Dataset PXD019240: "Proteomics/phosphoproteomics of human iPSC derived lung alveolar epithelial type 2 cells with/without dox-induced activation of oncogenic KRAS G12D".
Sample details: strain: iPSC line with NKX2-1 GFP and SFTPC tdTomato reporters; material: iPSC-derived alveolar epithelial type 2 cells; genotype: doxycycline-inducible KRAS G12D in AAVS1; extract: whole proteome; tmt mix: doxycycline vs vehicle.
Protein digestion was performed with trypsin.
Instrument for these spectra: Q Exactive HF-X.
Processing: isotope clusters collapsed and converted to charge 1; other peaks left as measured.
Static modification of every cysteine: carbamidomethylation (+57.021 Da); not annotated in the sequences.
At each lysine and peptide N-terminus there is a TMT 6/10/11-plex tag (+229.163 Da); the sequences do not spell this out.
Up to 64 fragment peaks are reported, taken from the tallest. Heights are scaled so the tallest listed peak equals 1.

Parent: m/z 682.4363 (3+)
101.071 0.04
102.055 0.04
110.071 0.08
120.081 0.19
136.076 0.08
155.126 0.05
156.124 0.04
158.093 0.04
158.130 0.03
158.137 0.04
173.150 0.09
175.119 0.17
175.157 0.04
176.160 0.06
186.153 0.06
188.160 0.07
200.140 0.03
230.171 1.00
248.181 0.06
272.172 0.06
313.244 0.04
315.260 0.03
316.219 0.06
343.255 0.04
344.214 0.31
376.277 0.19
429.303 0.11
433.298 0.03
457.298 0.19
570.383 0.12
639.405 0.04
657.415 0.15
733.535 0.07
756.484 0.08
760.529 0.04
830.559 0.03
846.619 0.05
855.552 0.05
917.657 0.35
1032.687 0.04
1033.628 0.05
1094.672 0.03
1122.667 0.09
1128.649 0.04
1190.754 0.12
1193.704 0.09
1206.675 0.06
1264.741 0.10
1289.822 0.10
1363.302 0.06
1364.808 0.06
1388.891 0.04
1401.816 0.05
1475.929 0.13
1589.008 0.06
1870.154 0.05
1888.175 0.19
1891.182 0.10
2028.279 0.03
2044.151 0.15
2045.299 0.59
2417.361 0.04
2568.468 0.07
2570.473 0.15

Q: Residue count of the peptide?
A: It has 13 residues.

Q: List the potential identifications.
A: NILSVVGTDALKK (prob. 99%)

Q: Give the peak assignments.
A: 230.171 [intact tag] | 316.219 [a1+] | 344.214 [b1+] | 376.277 [y1+] | 429.303 [a2+] | 457.298 [b2+] | 570.383 [b3+] | 639.405 [b4-H2O+] | 657.415 [b4+] | 733.535 [y2+] | 756.484 [b5+] | 846.619 [y3+] | 855.552 [b6+] | 917.657 [y4+] | 1032.687 [y5+] | 1128.649 [b9+] | 1190.754 [y7+] | 1289.822 [y8+] | 1388.891 [y9+] | 1475.929 [y10+] | 1589.008 [y11+] | 2045.299 [prec+]

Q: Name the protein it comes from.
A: U4/U6 small nuclear ribonucleoprotein Prp4 (PRPF4, O43172), residues 135 to 147.

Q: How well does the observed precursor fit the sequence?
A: Calculated m/z: 682.4361; error: +0.3 ppm.

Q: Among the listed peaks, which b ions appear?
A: b1, b2, b3, b4, b5, b6 and b9.